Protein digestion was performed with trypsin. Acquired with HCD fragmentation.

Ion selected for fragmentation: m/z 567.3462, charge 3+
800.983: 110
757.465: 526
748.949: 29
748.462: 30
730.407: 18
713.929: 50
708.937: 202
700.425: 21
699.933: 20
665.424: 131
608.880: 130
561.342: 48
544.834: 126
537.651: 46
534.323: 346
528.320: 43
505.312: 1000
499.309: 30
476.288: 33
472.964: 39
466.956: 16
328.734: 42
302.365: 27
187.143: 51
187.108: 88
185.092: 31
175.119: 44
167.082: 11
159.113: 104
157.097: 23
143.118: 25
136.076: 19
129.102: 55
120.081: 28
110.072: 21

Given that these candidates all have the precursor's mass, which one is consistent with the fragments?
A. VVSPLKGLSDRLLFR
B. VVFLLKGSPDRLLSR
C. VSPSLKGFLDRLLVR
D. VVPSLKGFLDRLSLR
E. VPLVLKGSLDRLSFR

C = VSPSLKGFLDRLLVR. Matching the b and y ions to the spectrum gives 2 for A, 2 for B, 10 for C, 2 for D and 2 for E.

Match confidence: 99%
Assignments: 175.119 [y1], 328.734 [y5++], 544.834 [y9++], 608.880 [y10++], 665.424 [y11++], 708.937 [y12++], 472.964 [y12+++], 757.465 [y13++], 505.312 [y13+++], 800.983 [y14++], 534.323 [y14+++], 187.108 [b2], 713.929 [b13++], 699.933 [y12-H2O++], 700.425 [y12-NH3++], 748.462 [y13-H2O++], 748.949 [y13-NH3++], 159.113 [a2], 561.342 [parent-H2O+++], 157.097 [int. SP-CO], 167.082 [int. SP-H2O], 185.092 [int. SP], 120.081 [imm F]